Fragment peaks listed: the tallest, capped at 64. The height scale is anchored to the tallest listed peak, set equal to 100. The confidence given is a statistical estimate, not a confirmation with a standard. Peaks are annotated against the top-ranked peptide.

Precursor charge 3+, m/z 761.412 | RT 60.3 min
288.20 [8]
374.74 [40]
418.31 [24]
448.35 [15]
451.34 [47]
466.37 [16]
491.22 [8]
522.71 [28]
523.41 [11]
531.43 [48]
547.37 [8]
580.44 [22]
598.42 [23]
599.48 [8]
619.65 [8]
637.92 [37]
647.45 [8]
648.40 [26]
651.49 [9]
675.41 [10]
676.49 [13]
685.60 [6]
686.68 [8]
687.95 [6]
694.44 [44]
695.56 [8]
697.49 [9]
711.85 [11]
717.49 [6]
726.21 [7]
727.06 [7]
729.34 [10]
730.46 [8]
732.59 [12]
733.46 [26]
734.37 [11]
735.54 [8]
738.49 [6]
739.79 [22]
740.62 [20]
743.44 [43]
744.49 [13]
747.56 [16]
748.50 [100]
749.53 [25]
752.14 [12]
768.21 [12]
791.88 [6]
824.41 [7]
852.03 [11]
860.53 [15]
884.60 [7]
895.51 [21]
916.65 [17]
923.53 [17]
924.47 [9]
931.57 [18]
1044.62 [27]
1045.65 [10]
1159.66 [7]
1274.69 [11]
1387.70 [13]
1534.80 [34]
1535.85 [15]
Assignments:
m/z 374.74: y(4)^2+
m/z 418.31: b(1)
m/z 448.35: y(5)^2+
m/z 451.34: y(1)
m/z 466.37: b(6)^2+
m/z 522.71: b(7)^2+
m/z 547.37: b(2)
m/z 580.44: y(2) or b(8)^2+
m/z 619.65: y(8)^2+
m/z 637.92: b(9)^2+
m/z 647.45: a(3)
m/z 651.49: y(3)
m/z 675.41: b(3)
m/z 676.49: y(9)^2+
m/z 685.60: b(10)-18^2+
m/z 694.44: b(10)^2+
m/z 711.85: y(10)^2+
m/z 732.59: b(4)
m/z 748.50: y(4)
m/z 749.53: y(4) isotope
m/z 768.21: b(11)^2+
m/z 852.03: b(13)^2+
m/z 860.53: b(5)
m/z 895.51: y(5)
m/z 916.65: b(14)^2+
m/z 931.57: b(6)
m/z 1044.62: b(7)
m/z 1045.65: b(7) isotope
m/z 1159.66: b(8)
m/z 1274.69: b(9)
m/z 1387.70: b(10)
m/z 1534.80: b(11)
m/z 1535.85: b(11) isotope
Candidate sequences:
#1 [TMTpro]-LEQGQAIDDLM[Oxidation]PAQ[Deamidated]K[TMTpro] | firm
Modified residues: a TMTpro tag on the N-terminus, oxidation on M11, deamidation on Q14 and a TMTpro tag on K15
Molecular formula: C86[13C]14H166N20[15N]4O33S
Explained intensity: 62%
Bonds covered: 14 of 14
Order not shown by the fragments: none

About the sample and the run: Sampled organism(s): Homo sapiens. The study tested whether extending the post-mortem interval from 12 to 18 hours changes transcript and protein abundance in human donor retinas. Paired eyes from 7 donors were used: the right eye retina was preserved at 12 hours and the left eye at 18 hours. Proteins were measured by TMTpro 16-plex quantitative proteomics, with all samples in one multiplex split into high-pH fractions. Conditions of this sample: material: retina (macular punch inferior to fovea); mixed in multiplex: post-mortem interval 12 h and 18 h, 7 donors; fraction: high pH fraction 21% acetonitrile. For digestion, trypsin was used. Acquired on Orbitrap Eclipse with CID. Fragment masses are of low resolution, good to about 0.5 m/z.